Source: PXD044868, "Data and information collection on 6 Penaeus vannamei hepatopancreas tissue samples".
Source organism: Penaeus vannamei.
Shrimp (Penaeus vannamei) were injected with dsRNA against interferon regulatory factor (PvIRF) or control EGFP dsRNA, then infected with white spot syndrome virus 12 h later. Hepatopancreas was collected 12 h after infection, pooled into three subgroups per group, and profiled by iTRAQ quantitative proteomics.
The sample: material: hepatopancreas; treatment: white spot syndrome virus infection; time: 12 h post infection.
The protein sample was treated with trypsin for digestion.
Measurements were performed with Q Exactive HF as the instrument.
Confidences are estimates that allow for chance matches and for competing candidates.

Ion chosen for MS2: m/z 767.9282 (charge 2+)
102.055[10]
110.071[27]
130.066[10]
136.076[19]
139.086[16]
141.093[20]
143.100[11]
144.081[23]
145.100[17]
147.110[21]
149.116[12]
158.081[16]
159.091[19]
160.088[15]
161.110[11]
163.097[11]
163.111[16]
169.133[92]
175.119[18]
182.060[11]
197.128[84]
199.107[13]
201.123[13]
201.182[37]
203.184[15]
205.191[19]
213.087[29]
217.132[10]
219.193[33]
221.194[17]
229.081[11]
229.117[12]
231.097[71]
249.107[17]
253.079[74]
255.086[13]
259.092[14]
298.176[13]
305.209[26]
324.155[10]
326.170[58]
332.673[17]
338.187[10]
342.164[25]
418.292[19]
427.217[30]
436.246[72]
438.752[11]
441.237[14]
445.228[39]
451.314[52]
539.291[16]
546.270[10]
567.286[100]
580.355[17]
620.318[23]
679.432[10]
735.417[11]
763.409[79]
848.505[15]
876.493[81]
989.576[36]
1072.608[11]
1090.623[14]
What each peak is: 249.11 y2 +ET | 445.23 y4 +PV | 546.27 y5 +T | 436.25 b1 +(+304.21)-M | 567.29 b2 +M | 763.41 b4 +PV | 876.49 b5 +L | 989.58 b6 +I | 1090.62 b7 +T | 102.06 y1-H2O | 231.10 y2-H2O | 427.22 y4-H2O | 1072.61 b7-H2O | 539.29 a2 | 735.42 a4 | 298.18 int(TPV) | 326.17 int(PVE) | 305.21 intact tag
Shortlist: {"(+304.21)-MMPVLITPVET": "almost certain, 99%"}
Modified residues: an iTRAQ 8-plex tag on the N-terminus
Monoisotopic mass: 1533.8453 Da
Error: -2.3 ppm
Source protein: Putative von Willebrand factor A domain-containing protein 7 (C7M84_010982, A0A3R7NYX3)
Location: 645-655
Species: Penaeus vannamei
Neutral mass: 1533.842 Da
Residues the ladder does not order: P3-V4, P8-V9, E10-T11